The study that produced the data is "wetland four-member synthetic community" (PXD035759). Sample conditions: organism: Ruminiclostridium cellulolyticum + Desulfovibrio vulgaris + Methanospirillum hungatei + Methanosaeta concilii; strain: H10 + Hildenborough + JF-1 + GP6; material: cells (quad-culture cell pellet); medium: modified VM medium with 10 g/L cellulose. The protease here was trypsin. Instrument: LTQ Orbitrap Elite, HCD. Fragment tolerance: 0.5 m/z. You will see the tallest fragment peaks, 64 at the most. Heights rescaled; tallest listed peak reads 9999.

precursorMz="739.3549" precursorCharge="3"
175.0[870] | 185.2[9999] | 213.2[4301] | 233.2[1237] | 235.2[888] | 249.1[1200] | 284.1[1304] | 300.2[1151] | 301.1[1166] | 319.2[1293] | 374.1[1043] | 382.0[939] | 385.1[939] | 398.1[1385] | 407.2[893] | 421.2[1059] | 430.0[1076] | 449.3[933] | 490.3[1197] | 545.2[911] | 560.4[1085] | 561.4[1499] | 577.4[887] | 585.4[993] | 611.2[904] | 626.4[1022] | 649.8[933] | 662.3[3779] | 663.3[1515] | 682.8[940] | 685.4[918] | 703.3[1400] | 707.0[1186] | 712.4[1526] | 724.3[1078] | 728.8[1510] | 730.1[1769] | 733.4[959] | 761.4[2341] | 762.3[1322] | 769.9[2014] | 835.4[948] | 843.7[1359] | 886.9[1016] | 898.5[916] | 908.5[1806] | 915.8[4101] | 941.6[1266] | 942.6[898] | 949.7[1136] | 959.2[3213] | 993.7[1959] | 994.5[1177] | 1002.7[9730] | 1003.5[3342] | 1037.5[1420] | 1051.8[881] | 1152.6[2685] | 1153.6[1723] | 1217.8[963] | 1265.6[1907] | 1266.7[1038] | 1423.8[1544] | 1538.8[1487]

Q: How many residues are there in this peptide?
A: It contains 20 residues.

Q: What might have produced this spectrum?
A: {"LVSSGSFDGTIDEFVTYNHK": "99%"}

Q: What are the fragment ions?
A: 284.1 -> y2 +HK; 398.1 -> y3 +N; 561.4 -> y4 +Y; 662.3 -> y5 +T; 761.4 -> y6 +V; 908.5 -> y7 +F; 1037.5 -> y8 +E; 1152.6 -> y9 +D; 1265.6 -> y10 +I; 1423.8 -> y12 +GT; 712.4 -> y12²⁺; 1538.8 -> y13 +D; 769.9 -> y13²⁺; 843.7 -> y14²⁺ +F; 886.9 -> y15²⁺ +S; 915.8 -> y16²⁺ +G; 959.2 -> y17²⁺ +S; 1002.7 -> y18²⁺ +S; 213.2 -> b2 +LV; 300.2 -> b3 +S; 185.2 -> a2; 733.4 -> precursor-H2O³⁺; 663.3 -> y5 isotope; 762.3 -> y6 isotope; 1153.6 -> y9 isotope; 1266.7 -> y10 isotope

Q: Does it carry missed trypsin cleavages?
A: Missed cleavages: none.

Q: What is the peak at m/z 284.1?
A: That peak, m/z 284.1, is y2: the last 2 residues (HK), charge 1+.

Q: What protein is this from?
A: tRNA synthetase class I (M) (Ccel_0205, B8I512, Ruminiclostridium cellulolyticum), residues 89 to 108.

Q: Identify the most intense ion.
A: Assignment for m/z 185.2: a2, i.e. the first 2 residues (LV), charge 1+, minus CO.